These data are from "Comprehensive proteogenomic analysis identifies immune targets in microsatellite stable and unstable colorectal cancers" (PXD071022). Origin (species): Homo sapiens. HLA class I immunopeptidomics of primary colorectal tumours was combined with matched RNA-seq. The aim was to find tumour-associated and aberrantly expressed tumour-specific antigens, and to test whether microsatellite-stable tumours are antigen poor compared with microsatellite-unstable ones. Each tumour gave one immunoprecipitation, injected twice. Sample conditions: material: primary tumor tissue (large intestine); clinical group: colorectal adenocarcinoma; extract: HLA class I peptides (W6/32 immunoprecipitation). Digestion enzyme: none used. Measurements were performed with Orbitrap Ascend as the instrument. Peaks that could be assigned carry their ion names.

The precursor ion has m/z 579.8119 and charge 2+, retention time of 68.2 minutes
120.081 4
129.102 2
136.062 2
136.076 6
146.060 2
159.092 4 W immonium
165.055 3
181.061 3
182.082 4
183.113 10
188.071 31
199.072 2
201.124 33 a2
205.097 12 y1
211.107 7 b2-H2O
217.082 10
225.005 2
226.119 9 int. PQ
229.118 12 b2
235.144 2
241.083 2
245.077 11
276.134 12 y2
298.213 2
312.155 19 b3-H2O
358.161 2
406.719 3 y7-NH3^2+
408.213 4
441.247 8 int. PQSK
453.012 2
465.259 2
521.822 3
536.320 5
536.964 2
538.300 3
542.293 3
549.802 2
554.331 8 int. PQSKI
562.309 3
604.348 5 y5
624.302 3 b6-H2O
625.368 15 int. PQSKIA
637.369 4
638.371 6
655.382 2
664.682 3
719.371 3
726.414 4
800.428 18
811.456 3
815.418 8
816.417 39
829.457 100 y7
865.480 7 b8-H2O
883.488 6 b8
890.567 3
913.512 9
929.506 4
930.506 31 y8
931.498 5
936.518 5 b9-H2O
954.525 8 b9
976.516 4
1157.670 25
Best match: EVTPQSKIAW, 99%
Modifications: none | Monoisotopic mass: 1157.6081 Da | Bonds covered: 5 of 9 | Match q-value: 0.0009 | Protein: ATP-binding cassette sub-family E member 1 (ABCE1, P61221) | Organism: Homo sapiens | Order taken from the database: E1-V2, P4-Q5, S6-I8
Probably co-isolated: DEIYVRTVY (2+), giving y1 182.08, b2 245.08, b3 358.16, y4 538.30, y5 637.37, y6 800.43, y7 913.51, b8 976.52